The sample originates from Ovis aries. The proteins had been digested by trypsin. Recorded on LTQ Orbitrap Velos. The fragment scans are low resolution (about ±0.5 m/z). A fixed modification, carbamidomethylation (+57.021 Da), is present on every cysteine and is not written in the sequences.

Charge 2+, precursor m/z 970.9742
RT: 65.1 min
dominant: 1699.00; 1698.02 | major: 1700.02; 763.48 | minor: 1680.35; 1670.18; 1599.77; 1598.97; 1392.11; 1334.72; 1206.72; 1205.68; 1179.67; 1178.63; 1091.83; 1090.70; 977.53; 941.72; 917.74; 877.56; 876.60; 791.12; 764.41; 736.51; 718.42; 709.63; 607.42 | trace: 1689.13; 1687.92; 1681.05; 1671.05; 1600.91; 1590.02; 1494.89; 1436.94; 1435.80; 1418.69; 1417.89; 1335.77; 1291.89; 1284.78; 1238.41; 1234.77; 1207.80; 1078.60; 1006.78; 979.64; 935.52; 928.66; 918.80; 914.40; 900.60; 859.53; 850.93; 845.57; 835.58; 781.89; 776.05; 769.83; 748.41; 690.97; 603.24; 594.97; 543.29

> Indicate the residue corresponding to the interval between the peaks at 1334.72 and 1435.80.
The gap is 101.08, which matches threonine (T), residue mass 101.05.

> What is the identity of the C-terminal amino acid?
Lysine, written K.

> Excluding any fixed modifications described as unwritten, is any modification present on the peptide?
No reportable modification.

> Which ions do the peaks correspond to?
607.42 (y5) | 736.51 (y6) | 1178.63 (y10) | 690.97 (y12^2+) | 1687.92 (y14) | 763.48 (b6) | 876.60 (b7) | 977.53 (b8) | 1090.70 (b9) | 1205.68 (b10) | 1334.72 (b11) | 1435.80 (b12) | 1598.97 (b13) | 1698.02 (b14) | 835.58 (y14-H2O^2+) | 543.29 (b4-H2O) | 859.53 (b7-NH3) | 1417.89 (b12-H2O) | 1418.69 (b12-NH3) | 718.42 (b12^2+ or y6-H2O) | 764.41 (b6 isotope) | 877.56 (b7 isotope) | 1179.67 (y10 isotope) | 1206.72 (b10 isotope) | 1335.77 (b11 isotope) | 1436.94 (b12 isotope) | 1699.00 (b14 isotope)

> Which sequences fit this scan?
RPCFSDLTLDETYVPK [confident]

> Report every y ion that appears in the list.
y5, y6, y10, y12 and y14.

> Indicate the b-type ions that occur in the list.
b6, b7, b8, b9, b10, b11, b12, b13 and b14.

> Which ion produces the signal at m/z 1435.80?
m/z 1435.80 is due to b12, that is, the first 12 residues (RPCFSDLTLDET), charge 1+.